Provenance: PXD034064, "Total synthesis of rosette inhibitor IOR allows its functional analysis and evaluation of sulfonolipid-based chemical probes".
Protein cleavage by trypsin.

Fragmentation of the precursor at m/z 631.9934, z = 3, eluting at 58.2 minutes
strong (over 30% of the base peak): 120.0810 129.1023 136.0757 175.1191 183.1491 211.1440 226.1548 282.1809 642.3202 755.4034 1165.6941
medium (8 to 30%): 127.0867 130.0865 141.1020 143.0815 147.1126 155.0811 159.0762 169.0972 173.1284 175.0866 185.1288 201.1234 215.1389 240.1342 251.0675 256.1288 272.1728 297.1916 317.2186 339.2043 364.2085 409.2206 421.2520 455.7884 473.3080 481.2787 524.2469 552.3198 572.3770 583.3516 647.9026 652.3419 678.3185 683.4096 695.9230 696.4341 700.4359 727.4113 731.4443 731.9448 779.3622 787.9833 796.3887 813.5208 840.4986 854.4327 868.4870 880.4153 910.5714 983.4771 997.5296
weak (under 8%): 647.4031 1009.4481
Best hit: LGRGEELLETTK(carb)DFSR, 0.85
Mods: carbamylation on K12; Elemental formula: C80H132N24O29; Precursor mass error: -0.4 ppm; Intensity explained: 24%; Backbone bonds with an ion: 8 of 15; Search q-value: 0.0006; Protein's organism: Salpingoeca rosetta; Residues the ladder does not order: L1-E6, T11-K12, F14-S15
Identified fragments: 120.0810 imm(F), 175.1191 y1+, 409.2206 y3+, 524.2469 y4+, 642.3202 b6+, 678.3185 y5-NH3+, 727.4113 a7+, 755.4034 b7+, 779.3622 y6-NH3+, 796.3887 y6+, 840.4986 a8+, 868.4870 b8+, 880.4153 y7-NH3+, 997.5296 b9+, 1009.4481 y8-NH3+